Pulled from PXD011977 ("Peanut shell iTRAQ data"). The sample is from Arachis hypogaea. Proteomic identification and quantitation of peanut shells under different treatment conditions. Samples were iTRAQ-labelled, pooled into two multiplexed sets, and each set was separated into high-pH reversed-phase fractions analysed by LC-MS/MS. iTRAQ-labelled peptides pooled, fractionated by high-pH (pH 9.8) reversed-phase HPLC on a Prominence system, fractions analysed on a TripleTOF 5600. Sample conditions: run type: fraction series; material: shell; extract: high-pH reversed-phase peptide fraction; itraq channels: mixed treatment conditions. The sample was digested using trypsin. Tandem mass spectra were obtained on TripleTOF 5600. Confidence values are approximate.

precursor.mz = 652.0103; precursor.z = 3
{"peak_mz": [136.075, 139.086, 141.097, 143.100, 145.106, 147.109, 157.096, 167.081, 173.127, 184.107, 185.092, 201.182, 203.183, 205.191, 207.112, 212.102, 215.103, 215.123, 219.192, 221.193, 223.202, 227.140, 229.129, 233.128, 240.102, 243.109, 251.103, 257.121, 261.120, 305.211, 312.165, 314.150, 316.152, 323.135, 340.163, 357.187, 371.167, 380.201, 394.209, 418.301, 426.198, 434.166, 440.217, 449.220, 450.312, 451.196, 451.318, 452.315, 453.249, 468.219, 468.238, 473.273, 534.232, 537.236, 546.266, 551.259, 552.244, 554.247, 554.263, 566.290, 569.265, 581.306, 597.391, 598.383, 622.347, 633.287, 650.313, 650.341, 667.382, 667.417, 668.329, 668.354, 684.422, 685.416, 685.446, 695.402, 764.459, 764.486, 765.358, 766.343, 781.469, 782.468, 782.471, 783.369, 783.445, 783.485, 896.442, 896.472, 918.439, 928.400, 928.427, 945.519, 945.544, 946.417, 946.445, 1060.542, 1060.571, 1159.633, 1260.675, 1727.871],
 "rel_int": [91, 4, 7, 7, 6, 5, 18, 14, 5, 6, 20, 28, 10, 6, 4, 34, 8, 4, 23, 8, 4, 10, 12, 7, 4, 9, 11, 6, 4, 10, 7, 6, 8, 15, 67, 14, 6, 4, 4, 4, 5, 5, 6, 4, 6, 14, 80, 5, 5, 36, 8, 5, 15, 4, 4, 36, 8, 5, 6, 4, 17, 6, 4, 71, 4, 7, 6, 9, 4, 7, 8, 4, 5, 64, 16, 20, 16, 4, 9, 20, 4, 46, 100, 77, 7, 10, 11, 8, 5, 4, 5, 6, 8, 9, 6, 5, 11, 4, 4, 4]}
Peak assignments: 451.32 (y_1 +K(+304.21)); 598.38 (y_2 +F); 685.42 (y_3 +S); 782.47 (y_4 +P); 945.54 (y_5 +Y); 473.27 (y_5^2+); 1060.57 (y_6 +D); 1159.63 (y_7 +V); 1260.68 (y_8 +T); 1727.87 (y_12); 227.14 (b_2 +(+42.01)-AL); 566.29 (b_5 +PNQ); 667.42 (y_3-H2O); 764.46 (y_4-H2O); 316.15 (internal TVD); 340.16 (internal PNQ); 371.17 (internal NQQ); 468.22 (internal PNQQ); 569.27 (internal PNQQT); 136.08 (imm(Y)); 305.21 (whole tag)
Leading candidate: (+42.01)-ALPNQQTVDYPSFK(+304.21)
Reliability: very strong
Modifications: acetylation on the N-terminus and an iTRAQ 8-plex tag on K14
Calculated monoisotopic mass: 1953.0150 Da
Cleavages seen: 10 of 13
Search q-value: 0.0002
Observed mass: 1953.009 Da
Order not fixed by the main ion series: A1-L2, P3-Q5